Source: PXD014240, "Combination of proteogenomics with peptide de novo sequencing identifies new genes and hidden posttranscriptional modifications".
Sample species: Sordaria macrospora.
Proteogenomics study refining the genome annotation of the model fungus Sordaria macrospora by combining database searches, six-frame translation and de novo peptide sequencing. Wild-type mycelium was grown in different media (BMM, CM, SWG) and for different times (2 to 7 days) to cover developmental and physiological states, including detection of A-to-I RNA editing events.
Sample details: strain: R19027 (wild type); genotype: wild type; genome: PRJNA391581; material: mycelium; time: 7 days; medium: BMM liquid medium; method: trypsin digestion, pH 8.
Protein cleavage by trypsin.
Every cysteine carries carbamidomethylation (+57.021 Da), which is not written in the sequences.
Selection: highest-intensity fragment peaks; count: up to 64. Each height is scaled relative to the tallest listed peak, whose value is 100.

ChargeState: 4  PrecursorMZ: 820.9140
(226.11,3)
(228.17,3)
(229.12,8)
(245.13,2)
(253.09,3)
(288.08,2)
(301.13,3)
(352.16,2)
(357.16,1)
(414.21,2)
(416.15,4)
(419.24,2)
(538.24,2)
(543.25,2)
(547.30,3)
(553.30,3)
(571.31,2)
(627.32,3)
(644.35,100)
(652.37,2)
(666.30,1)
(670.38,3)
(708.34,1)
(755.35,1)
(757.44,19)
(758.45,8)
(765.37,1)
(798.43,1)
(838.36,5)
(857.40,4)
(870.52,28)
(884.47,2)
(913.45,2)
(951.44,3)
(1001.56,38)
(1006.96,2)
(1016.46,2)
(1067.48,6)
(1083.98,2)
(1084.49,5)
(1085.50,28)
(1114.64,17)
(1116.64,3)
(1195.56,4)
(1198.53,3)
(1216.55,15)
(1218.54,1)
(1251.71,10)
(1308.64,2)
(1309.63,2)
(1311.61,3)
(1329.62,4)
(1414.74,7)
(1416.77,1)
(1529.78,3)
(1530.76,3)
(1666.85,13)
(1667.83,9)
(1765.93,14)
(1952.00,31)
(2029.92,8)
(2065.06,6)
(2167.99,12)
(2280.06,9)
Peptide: EVVKDVQDGDMIWVHDYHLMLLPQMLR
Posterior probability: 0.99
Runners-up: none in contention
Chemical formula: C147H230N38O41S3
Precursor mass error: +0.8 ppm
Cleavages seen: 19 of 26
From protein: Trehalose-6-phosphate synthase (SMACR_06043, A0A8S8ZHB7)
Stretches of unproven order: E1-V2, V3-D5, G9-D10, D16-Y17, M25-R27
Identified fragments: 228.17 int VK; 229.12 b2; 245.13 int MI; 253.09 int HD; 288.08 int DGD; 301.13 int YH; 352.16 int VHD; 357.16 int PQM; 414.21 int YHL; 416.15 int HDY; 419.24 y3; 538.24 int WVHD; 543.25 b10++; 547.30 y4; 553.30 b5-H2O; 571.31 b5; 627.32 y5-NH3; 644.35 y5; 652.37 b6-H2O; 670.38 b6; 757.44 y6; 798.43 b7; 870.52 y7; 913.45 b8; 1001.56 y8; 1006.96 b17-NH3++; 1067.48 b10-H2O; 1083.98 b18++; 1085.50 b10; 1114.64 y9; 1198.53 b11-H2O; 1216.55 b11; 1251.71 y10; 1311.61 b12-H2O; 1329.62 b12; 1529.78 y12; 1666.85 y13; 1765.93 y14; 1952.00 y15; 2029.92 b17; 2065.06 y16; 2280.06 b19